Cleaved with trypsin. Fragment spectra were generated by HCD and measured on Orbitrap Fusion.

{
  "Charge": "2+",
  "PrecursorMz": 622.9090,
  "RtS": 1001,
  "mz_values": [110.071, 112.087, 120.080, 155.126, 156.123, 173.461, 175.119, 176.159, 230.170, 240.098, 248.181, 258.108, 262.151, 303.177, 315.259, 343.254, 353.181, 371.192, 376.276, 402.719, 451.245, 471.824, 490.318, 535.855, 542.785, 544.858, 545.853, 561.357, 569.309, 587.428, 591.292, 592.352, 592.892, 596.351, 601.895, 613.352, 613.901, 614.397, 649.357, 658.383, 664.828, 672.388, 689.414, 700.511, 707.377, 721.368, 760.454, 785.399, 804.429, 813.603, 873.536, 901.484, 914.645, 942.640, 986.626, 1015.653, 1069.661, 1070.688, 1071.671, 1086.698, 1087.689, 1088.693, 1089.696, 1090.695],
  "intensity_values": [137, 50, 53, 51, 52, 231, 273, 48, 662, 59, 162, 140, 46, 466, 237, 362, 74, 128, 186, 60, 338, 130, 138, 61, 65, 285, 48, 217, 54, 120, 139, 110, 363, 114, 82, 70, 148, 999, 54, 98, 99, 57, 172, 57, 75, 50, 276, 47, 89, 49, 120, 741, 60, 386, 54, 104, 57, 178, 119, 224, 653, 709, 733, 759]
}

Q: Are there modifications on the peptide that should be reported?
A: Yes. Mods: a TMT 6/10/11-plex tag on the N-terminus and a TMT 6/10/11-plex tag on K1.

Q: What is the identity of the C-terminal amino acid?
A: It is arginine (R).

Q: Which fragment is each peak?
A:
ion	m/z
Imm-R-NH3	112.087
y1	175.119
intact tag	230.170
internal EAG-H2O	240.098
internal EAG	258.108
y3	303.177
internal LEAG	371.192
b4++	471.824
b6++	535.855
b1	587.428
precursor-H2O++	613.901
precursor-NH3++	614.397
y6	658.383
b2	700.511
b3	813.603
a4	914.645
b4	942.640
b6	1070.688

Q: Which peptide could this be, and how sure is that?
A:
1. (tmt)-K(tmt)LLEAGR (confidence 0.95)

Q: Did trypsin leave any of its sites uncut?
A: 1; cleavage was missed after K1.

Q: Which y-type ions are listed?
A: y1, y3 and y6.

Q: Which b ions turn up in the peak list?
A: b1, b2, b3, b4 and b6.

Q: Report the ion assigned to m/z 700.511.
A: Ion b2 is the peak at m/z 700.511: the first 2 residues (KL), charge 1+.